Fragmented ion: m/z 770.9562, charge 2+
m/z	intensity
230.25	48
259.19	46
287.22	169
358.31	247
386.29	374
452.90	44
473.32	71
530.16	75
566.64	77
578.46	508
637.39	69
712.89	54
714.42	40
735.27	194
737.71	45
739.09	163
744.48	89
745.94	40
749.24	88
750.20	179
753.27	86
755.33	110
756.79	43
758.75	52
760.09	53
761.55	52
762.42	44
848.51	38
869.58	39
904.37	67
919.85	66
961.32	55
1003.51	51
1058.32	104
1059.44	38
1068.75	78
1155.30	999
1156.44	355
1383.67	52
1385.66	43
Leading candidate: [TMT6plex]-GVPPGPGLVYVTR, 0.99
Molecular formula: C69[13C]4H118N17[15N]O18
Calculated mass: 1539.8976 Da
Error: +0.2 ppm
Matched intensity: 62%
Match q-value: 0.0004
Residues whose order the peaks leave open: G5-G7, L8-V9, Y10-R13
Peak identities:
230.25	48	none
259.19	46	a1
287.22	169	b1
358.31	247	a2
386.29	374	b2
452.90	44	none
473.32	71	none
530.16	75	none
566.64	77	none
578.46	508	y11^2+
637.39	69	none
712.89	54	none
714.42	40	none
735.27	194	none
737.71	45	none
739.09	163	none
744.48	89	none
745.94	40	none
749.24	88	none
750.20	179	y6
753.27	86	none
755.33	110	none
756.79	43	none
758.75	52	none
760.09	53	none
761.55	52	none
762.42	44	none
848.51	38	none
869.58	39	none
904.37	67	none
919.85	66	none
961.32	55	y9
1003.51	51	b9
1058.32	104	y10
1059.44	38	y10 M+1
1068.75	78	none
1155.30	999	y11
1156.44	355	y11 M+1
1383.67	52	none
1385.66	43	none

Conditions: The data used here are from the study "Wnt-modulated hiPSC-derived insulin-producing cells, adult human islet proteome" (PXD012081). Organism: Homo sapiens. Conditions of this sample: run type: fraction series; material: hiPSC-derived pancreatic endocrine cells and adult pancreatic islets (mixed in TMT pool); extract: basic pH reversed-phase peptide fraction. Proteolysis was carried out with trypsin. The measurements used Orbitrap Fusion as the mass spectrometer and CID for fragmentation. Fragment masses are of low resolution, good to about 0.5 m/z.